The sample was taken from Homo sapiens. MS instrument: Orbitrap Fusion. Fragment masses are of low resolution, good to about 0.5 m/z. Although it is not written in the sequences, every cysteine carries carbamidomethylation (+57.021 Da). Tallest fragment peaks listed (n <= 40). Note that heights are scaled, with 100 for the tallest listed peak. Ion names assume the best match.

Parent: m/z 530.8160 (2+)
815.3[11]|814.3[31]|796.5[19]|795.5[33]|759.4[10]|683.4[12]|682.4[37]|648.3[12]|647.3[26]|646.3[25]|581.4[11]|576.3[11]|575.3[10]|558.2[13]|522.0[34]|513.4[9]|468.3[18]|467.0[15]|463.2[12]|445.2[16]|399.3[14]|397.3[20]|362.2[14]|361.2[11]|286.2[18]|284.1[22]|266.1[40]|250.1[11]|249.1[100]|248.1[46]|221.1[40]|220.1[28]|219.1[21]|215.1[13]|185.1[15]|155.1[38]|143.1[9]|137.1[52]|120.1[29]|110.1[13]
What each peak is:
y1 155.1
y2 284.1
y3 397.3
y4 468.3
y5 581.4
y6 682.4
y7 795.5
y8^2+ 467.0
b2 266.1
y1-H2O 137.1
b2-H2O 248.1
b2-NH3 249.1
b3-H2O 361.2
b3-NH3 362.2
b4-NH3 463.2
b5-H2O 575.3
b5-NH3 576.3
b6-H2O 646.3
b6-NH3 647.3
b7-H2O 759.4
precursor-H2O^2+ 522.0
H immonium 110.1
b6-NH3 M+1 648.3
y6 M+1 683.4
y7 M+1 796.5
Assignment: QHITLALEK(+8)
Conf.: secure, 99%
Modifications: a heavy SILAC label on K9
Molecular formula: C41[13C]6H81N11[15N]2O14
Precursor mass error: +0.6 ppm
Source protein: MICOS complex subunit MIC60 (IMMT, Q16891)
Position in protein: 428-436
Observed mass: 1059.617 Da
Stretches of unproven order: none